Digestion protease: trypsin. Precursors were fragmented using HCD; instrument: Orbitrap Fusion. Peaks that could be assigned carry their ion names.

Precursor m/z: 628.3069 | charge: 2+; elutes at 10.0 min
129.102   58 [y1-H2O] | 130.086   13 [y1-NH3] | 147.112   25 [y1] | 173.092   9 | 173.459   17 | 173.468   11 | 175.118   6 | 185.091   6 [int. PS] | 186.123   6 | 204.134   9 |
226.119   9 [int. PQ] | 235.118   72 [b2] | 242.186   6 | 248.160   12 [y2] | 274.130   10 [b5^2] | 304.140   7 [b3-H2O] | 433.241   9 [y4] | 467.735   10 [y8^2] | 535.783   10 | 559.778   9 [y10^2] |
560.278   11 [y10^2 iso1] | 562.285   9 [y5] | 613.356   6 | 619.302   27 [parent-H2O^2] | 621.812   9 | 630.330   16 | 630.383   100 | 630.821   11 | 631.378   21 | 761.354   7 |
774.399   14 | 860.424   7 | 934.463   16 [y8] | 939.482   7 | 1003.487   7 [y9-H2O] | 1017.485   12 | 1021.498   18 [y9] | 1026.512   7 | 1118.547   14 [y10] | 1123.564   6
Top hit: HPSPQFEGQTK, probability 99%
Modifications: none
Mass error: -0.0 ppm
Matched intensity: 53%
Bond coverage: 8 of 10
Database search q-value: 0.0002
Measured neutral mass: 1254.599 Da
Residues the ladder does not order: P4-Q5, G8-Q9